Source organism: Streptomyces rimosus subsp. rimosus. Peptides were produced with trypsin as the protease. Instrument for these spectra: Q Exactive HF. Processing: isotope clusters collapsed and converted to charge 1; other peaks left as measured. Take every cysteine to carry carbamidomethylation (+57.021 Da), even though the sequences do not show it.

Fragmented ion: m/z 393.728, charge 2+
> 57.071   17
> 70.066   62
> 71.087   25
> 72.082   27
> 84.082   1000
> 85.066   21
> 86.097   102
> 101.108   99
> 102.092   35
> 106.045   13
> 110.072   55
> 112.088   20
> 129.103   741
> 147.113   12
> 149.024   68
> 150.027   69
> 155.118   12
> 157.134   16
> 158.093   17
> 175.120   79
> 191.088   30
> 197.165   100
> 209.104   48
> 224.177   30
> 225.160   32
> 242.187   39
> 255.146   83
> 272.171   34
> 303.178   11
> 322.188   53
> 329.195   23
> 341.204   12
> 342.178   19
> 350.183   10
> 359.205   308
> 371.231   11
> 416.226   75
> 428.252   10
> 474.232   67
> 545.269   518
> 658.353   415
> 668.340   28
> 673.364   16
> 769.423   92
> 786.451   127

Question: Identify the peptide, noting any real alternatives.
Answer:
  KLADSPR	secure, 99%

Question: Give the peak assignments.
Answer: 84.08 imm. K-NH3, 545.27 y5, 658.35 y6, 359.21 y3, 786.45 parent, 86.10 imm. L/I, 101.11 a1, 255.15 y2-NH3, 175.12 y1, 474.23 y4, 70.07 imm. P, 242.19 b2, 272.17 y2, 225.16 b2-NH3, 224.18 b2-H2O, 112.09 imm. R-NH3, 342.18 y3-NH3, 158.09 y1-NH3, 428.25 b4

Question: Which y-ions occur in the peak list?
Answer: y1, y2, y3, y4, y5 and y6.

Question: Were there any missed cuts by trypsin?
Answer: The enzyme failed to cut after K1, giving a count of 1.

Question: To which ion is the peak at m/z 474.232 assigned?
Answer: The signal at m/z 474.232 corresponds to y4, namely the last 4 residues (DSPR), charge 1+.

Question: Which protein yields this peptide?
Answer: AAA ATPase forming ring-shaped complexes (arc, A0ABY3ZAC1), residues 38 to 44.